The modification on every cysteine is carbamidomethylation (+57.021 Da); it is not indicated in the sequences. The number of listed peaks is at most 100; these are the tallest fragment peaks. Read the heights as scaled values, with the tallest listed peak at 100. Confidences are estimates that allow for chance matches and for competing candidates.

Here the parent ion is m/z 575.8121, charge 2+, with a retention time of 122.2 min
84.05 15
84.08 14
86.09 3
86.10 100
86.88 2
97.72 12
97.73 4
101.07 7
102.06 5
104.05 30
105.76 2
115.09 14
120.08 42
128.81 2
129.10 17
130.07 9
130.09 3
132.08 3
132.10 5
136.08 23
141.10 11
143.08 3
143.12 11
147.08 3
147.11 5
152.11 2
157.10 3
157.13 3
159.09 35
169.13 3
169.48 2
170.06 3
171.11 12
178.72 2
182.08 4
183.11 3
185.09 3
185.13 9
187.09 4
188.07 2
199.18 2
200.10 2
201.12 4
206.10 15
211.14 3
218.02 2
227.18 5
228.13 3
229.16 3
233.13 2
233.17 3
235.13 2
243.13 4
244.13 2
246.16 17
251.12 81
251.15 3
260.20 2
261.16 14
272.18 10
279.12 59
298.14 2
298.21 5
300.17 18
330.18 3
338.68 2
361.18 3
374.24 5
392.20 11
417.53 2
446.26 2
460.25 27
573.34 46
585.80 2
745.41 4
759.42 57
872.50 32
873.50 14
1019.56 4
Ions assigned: 86.10 (imm(L/I)), 104.05 (imm(M)), 120.08 (imm(F)), 159.09 (imm(W)), 233.17 (int. FL-CO), 246.16 (y2), 251.12 (a2), 261.16 (int. FL), 272.18 (int. LW-CO), 279.12 (b2), 300.17 (int. LW), 361.18 (y3), 392.20 (b3), 460.25 (y4), 573.34 (y5), 759.42 (y6), 872.50 (y7), 1019.56 (y8)
ID: MFLWLVDRA (confident, 99%)
Modified residues: none
Formula: C55H83N13O12S
Monoisotopic mass: 1149.6005 Da
Mass error: +8.0 ppm
Matched intensity: 65%
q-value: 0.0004
Specificity: one end was not made by the enzyme

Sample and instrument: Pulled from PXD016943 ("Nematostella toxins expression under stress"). The material is from Nematostella vectensis. The proteins had been digested by trypsin. These are HCD spectra acquired on Q Exactive.